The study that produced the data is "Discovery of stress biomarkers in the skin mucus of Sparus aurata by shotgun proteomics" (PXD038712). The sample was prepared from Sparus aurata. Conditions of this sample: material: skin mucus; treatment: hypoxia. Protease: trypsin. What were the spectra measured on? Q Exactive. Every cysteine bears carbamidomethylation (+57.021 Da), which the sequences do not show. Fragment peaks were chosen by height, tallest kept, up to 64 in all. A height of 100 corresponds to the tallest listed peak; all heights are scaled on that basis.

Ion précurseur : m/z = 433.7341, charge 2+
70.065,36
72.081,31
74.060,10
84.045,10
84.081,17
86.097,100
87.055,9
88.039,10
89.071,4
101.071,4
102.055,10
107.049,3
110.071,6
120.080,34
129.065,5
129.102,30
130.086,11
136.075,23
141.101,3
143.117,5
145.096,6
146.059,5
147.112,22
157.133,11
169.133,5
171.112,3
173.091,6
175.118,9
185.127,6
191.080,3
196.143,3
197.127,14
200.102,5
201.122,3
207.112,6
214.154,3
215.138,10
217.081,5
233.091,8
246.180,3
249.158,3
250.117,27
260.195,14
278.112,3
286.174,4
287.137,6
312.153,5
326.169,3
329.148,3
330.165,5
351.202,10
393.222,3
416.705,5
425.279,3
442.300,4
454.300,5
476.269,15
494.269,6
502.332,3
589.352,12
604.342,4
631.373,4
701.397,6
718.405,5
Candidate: NYLSEIK (0.90)
Mods: none
Calculated monoisotopic mass: 865.4545 Da
Explained intensity: 49%
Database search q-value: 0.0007
Protein: Plectin b (LOC115567390, A0A671WSJ2)
Position in protein: 1038-1044
Residues the ladder does not order: N1-Y2, S4-E5
Peak labels: immonium E-H2O 84.05, immonium K-NH3 84.08, immonium L/I 86.10, a1 87.06, immonium E 102.06, y1-H2O 129.10, y1-NH3 130.09, immonium Y 136.08, y1 147.11, a2 250.12, y2 260.20, b2 278.11, y5-H2O++ 286.17, int. LSE-H2O 312.15, int. LSE 330.17, y4 476.27, y5 589.35